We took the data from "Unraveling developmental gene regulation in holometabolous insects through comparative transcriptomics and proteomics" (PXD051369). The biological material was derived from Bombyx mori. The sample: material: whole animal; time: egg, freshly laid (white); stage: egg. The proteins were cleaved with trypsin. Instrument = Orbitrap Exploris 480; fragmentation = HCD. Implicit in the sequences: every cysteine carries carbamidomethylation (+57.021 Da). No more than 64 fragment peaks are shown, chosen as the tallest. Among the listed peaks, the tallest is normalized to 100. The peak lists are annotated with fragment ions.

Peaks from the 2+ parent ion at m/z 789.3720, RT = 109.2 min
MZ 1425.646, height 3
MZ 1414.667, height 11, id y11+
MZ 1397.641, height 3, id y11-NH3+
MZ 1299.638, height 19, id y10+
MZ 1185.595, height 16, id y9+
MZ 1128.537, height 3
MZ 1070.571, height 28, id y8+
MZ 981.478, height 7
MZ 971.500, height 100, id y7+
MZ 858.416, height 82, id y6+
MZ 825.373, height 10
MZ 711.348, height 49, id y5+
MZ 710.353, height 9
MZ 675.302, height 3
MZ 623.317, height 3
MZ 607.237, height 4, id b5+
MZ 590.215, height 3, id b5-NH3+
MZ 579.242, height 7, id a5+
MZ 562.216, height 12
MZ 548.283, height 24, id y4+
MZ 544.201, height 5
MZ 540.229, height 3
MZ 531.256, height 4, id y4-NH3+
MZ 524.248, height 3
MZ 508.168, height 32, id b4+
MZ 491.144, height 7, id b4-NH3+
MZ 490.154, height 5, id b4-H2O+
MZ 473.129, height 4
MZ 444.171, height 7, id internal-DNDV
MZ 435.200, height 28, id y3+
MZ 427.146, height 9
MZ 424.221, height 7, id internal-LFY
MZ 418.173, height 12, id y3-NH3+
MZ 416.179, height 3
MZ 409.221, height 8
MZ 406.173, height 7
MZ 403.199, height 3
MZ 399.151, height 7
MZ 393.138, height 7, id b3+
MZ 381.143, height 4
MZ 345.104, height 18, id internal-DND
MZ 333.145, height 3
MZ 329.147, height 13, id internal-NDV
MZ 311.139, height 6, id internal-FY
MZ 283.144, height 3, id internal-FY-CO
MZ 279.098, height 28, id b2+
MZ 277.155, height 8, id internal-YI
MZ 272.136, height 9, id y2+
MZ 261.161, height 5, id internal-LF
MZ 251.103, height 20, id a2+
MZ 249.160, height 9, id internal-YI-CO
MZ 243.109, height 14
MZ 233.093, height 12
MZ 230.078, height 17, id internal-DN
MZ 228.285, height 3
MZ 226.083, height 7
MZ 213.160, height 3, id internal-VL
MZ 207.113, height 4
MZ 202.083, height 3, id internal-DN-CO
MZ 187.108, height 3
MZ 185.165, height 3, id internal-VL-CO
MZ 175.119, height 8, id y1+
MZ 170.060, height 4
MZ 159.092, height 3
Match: YDNDVLFYIYN[Ammonia-loss]R, 0.75